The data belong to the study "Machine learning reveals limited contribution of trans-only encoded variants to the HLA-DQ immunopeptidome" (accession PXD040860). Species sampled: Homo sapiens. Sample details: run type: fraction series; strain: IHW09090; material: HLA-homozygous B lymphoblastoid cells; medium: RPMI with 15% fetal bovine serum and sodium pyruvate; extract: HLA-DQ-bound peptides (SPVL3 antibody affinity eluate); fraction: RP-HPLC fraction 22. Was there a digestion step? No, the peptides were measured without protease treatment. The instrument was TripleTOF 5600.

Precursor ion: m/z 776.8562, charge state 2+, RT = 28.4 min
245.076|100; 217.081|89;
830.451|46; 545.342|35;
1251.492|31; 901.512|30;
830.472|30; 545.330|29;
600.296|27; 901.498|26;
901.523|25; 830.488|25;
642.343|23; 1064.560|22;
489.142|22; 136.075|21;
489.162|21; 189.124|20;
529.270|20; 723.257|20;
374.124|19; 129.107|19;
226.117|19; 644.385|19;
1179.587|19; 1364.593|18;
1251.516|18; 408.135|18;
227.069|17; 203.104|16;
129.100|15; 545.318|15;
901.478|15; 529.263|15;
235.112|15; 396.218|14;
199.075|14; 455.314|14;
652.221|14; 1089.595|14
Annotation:
ion	m/z
y2	189.12
y5	545.33
y6	644.39
y8	830.47
y9	901.50
y10	1064.56
y11	1179.59
b2	245.08
b3	374.12
b4	489.14
b5	652.22
b6	723.26
b11	1251.49
b12	1364.59
b2-H2O	227.07
a2	217.08
imm Y	136.08
ID: DEEDYAGEVKDLGL
Estimated probability: 0.99
Modifications: none | Error: +2.4 ppm | Intensity explained: 52% | Bond coverage: 9 of 13 | Protein match: Protein disulfide-isomerase A4 (PDIA4, P13667) | Organism: Homo sapiens | Neutral mass: 1551.698 Da